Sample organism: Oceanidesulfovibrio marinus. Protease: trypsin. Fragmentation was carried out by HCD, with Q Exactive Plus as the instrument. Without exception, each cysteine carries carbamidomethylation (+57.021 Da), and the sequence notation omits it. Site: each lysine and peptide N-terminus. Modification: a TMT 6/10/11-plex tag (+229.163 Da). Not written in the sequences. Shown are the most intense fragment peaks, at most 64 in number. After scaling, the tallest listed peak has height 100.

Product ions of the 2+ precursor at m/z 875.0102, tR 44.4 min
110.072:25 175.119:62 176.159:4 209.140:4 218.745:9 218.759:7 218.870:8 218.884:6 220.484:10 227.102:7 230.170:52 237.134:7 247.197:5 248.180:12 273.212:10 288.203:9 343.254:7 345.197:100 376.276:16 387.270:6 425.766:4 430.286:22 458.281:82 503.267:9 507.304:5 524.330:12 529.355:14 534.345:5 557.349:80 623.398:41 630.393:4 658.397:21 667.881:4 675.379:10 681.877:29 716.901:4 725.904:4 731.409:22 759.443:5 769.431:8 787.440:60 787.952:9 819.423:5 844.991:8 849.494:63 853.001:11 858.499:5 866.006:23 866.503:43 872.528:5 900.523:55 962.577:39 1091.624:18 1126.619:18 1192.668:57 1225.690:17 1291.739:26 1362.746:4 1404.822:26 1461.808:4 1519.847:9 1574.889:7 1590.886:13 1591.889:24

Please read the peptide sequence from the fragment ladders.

The precursor m/z of 875.0102 at charge 2+ translates to a neutral mass of 1748.006 Da.

The y ions, taken from the C-terminus, build up from water plus a proton (19.018):
y1 175.119: +156.101 = R
y2 288.203: +113.084 = L/I
y3 387.270: +99.067 = V
y4 524.330: +137.060 = H
y5 623.398: +99.068 = V
y7 849.494: +226.096 = tentatively E + P, order unknown
y8 962.577: +113.083 = L/I
y9 1091.624: +129.047 = E
y10 1192.668: +101.044 = T
y11 1291.739: +99.071 = V
y12 1404.822: +113.083 = L/I
Whole peptide (MH+) minus the last y ion: 344.19 = D with the terminal +229.16

b series read N-terminus first; origin at a proton (1.007):
b1 345.197: +344.190 = D with the terminal +229.16
b2 458.281: +113.084 = L/I
b3 557.349: +99.068 = V
b4 658.397: +101.048 = T
b5 787.440: +129.043 = E
b6 900.523: +113.083 = L/I
b8 1126.619: +226.096 = tentatively E + P, order unknown
b9 1225.690: +99.071 = V
b10 1362.746: +137.056 = H
b11 1461.808: +99.062 = V
b12 1574.889: +113.081 = L/I
MH+ - H2O - last b ion: 156.11 = R

Reading, N- to C-terminus: DLVTEL[226.096]VHVLR (unresolved stretches are given as masses). I and L are not distinguished.

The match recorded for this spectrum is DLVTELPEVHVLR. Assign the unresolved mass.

226.096 = PE (calculated 226.095)
The whole peptide comes to 1748.004 Da, against 1748.006 measured.

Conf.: confident
Fragment ions: 175.119 y1 | 288.203 y2 | 387.270 y3 | 524.330 y4 | 623.398 y5 | 849.494 y7 | 962.577 y8 | 1091.624 y9 | 1192.668 y10 | 1291.739 y11 | 1404.822 y12 | 345.197 b1 | 458.281 b2 | 557.349 b3 | 658.397 b4 | 787.440 b5 | 900.523 b6 | 1126.619 b8 | 1225.690 b9 | 1362.746 b10 | 681.877 b10²⁺ | 1461.808 b11 | 731.409 b11²⁺ | 1574.889 b12 | 787.952 b12²⁺ | 507.304 y4-NH3 | 769.431 b5-H2O | 430.286 a2 | 529.355 a3 | 759.443 a5 | 872.528 a6 | 866.006 p-H2O²⁺ | 866.503 p-NH3²⁺ | 209.140 int. VH-CO | 227.102 int. PE | 237.134 int. VH | 675.379 int. PEVHVL | 110.072 H immonium | 230.170 cleaved tag